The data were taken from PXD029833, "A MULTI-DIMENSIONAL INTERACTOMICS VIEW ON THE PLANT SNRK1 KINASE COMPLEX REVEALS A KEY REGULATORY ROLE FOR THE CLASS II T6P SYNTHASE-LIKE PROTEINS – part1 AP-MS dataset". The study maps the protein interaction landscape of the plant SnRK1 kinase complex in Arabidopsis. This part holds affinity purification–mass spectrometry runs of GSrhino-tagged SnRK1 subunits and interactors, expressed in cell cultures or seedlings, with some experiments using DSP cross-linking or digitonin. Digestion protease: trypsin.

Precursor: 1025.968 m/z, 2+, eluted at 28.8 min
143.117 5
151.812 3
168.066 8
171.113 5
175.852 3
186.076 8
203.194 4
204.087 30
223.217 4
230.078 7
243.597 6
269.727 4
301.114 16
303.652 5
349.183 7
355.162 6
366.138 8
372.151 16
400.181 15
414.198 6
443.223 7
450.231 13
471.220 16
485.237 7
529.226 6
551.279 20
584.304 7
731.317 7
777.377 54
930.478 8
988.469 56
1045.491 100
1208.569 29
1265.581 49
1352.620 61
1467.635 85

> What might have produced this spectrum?
AVNDALDSGYGPNPETTSSR - 0.99

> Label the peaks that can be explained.
143.117 -> a2, 171.113 -> b2, 230.078 -> internal ND, 301.114 -> internal NDA, 349.183 -> y3, 400.181 -> b4, 414.198 -> internal NDAL, 443.223 -> a5, 450.231 -> y4, 471.220 -> b5, 551.279 -> y5, 584.304 -> b6, 777.377 -> y7, 988.469 -> y9, 1045.491 -> y10, 1265.581 -> y12, 1352.620 -> y13, 1467.635 -> y14

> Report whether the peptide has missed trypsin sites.
The peptide contains none.

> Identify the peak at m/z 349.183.
The peak at m/z 349.183 is the ion y3, which here means the last 3 residues (SSR), charge 1+.

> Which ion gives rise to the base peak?
Peak at m/z 1045.491, assigned y10: the last 10 residues (GPNPETTSSR), charge 1+.